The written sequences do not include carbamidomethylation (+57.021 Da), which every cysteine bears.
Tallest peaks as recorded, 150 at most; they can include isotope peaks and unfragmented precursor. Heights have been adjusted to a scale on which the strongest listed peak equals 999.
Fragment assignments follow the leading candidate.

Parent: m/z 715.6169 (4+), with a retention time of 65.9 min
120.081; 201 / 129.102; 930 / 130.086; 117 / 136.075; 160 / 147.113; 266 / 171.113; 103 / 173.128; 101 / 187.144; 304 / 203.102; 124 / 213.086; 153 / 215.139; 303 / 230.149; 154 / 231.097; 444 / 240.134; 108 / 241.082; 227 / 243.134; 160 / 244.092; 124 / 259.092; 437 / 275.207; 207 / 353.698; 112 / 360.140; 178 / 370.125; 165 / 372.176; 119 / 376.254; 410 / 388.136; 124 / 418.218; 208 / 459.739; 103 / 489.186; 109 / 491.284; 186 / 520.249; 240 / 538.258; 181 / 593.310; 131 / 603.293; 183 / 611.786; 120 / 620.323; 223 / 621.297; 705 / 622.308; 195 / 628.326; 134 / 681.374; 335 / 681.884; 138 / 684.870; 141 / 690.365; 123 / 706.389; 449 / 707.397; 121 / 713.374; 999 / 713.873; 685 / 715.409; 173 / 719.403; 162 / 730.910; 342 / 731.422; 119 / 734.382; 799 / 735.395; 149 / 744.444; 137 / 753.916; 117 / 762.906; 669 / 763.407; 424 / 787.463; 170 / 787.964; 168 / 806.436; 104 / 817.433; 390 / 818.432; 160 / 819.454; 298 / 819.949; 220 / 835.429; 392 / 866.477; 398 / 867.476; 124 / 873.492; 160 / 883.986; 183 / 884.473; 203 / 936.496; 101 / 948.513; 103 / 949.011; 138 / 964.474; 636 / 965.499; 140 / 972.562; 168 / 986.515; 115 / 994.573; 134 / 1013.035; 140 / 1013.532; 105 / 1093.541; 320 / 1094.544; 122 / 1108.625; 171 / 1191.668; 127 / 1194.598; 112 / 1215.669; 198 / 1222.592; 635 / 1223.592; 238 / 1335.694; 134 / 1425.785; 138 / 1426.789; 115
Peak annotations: 147.113 -> y1, 275.207 -> y2, 376.254 -> y3, 491.284 -> y4, 620.323 -> y5, 719.403 -> y6, 866.477 -> y7, 994.573 -> y8, 628.326 -> y10++, 684.870 -> y11++, 713.374 -> y12++, 762.906 -> y13++, 819.454 -> y14++, 883.986 -> y15++, 520.249 -> b4, 621.297 -> b5, 734.382 -> b6, 835.429 -> b7, 418.218 -> b7++, 964.474 -> b8, 611.786 -> b10++, 129.102 -> y1-H2O, 130.086 -> y1-NH3, 681.374 -> y12-CH4SO++, 730.910 -> y13-CH4SO++, 753.916 -> y13-H2O++, 603.293 -> b5-H2O, 817.433 -> b7-H2O, 538.258 -> b9-H2O++, 706.389 -> a6, 171.113 -> internal GL, 187.144 -> internal TI-CO, 203.102 -> internal ET-CO, 213.086 -> internal ET-H2O, 215.139 -> internal TI, 230.149 -> internal TK, 231.097 -> internal ET, 241.082 -> internal EE-H2O, 243.134 -> internal EL, 259.092 -> internal EE, 360.140 -> internal TEE, 370.125 -> internal EEE-H2O, 372.176 -> internal EEL, 388.136 -> internal EEE, 489.186 -> internal TEEE, 120.081 -> immonium F, 707.397 -> a6 iso1, 713.873 -> y12++ iso1, 763.407 -> y13++ iso1, 818.432 -> b7-H2O iso1, 819.949 -> y14++ iso1, 867.476 -> y7 iso1
Leading candidate: FRSETITEEELVGLM(ox)NKFVEDTKK
Conf.: 99%
Mods: oxidation on M15
Chemical formula: C125H203N31O43S
Mass error: +0.5 ppm
Source protein: Carbonyl reductase [NADPH] 1 (CBR1, P16152)
Protein positions: 158-181
Organism: Homo sapiens
Neutral mass: 2858.438 Da

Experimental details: Taxonomy: Homo sapiens. For digestion, trypsin was used. Fragment ions were generated by HCD.